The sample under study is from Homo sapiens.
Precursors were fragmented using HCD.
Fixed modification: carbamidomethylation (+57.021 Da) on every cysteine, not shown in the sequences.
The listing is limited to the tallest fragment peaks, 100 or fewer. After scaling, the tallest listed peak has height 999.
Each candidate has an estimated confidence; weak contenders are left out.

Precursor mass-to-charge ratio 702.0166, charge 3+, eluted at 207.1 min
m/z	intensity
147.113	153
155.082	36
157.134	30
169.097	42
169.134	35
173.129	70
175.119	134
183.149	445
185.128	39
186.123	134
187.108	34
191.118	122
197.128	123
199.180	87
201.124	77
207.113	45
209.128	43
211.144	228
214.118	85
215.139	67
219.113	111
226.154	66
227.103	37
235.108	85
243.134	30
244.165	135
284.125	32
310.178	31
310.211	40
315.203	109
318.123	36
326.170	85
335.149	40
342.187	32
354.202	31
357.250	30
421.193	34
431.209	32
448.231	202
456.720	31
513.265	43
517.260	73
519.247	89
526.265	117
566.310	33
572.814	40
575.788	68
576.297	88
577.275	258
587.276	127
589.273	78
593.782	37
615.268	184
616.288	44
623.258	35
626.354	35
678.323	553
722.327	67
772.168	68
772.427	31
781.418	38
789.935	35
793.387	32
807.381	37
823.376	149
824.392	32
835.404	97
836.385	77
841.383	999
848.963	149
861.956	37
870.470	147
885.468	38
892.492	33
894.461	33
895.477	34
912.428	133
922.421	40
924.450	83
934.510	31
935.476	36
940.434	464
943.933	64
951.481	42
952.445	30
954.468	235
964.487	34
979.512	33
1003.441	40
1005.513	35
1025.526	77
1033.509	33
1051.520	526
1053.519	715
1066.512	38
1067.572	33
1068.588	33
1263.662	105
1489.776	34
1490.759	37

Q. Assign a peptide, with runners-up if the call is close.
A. AFVCHPEVLPIYTELCR
Estimated confidence: firm, 99%

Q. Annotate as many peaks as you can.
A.
841.383 y6
1053.519 b9
678.323 y5
1051.520 y8
940.434 b8
183.149 int. LP-CO
577.275 y4
954.468 y7
211.144 int. LP
448.231 y3
615.268 b5
823.376 y6-H2O
175.119 y1
587.276 a5
191.118 a2
526.265 y8^2
219.113 b2
1263.662 b11
326.170 int. PEV
1025.526 a9
517.260 y8-H2O^2
575.788 b10^2
215.139 int. EL-CO
335.149 y2
310.211 int. VLP
922.421 b8-H2O
227.103 int. PE
318.123 y2-NH3
1489.776 y12
1033.509 y8-H2O
431.209 y3-NH3
243.134 int. EL

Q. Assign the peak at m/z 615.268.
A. That peak, m/z 615.268, is b5: the first 5 residues (AFVCH), charge 1+.

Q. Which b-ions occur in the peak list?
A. b2, b5, b8, b9, b10 and b11.

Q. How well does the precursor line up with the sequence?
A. The m/z should be 702.0167 in theory, so the error is -0.1 ppm.